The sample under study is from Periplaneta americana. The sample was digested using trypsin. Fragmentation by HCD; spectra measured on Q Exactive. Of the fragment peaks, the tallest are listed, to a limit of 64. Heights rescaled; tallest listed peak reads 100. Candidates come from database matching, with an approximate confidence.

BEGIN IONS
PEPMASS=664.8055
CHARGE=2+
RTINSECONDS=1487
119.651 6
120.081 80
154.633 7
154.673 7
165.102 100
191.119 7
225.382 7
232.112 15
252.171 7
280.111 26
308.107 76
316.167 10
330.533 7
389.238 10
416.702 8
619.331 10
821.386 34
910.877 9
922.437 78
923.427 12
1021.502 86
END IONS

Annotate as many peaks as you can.
y3 +LEK = 389.238, y5 +TE = 619.331, y7 +SD = 821.386, y8 +T = 922.437, y9 +V = 1021.502, b2 +FC[Carbamidomethyl] = 308.107, a2 = 280.111, Imm-F = 120.081

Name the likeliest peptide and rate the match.
FC[Carbamidomethyl]VTSDTELEK
ID confidence: 99%

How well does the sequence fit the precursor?
The calculated m/z comes out at 664.8056, for an error of -0.1 ppm.

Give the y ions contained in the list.
y3, y5, y7, y8 and y9.

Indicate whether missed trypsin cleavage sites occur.
Count: 0.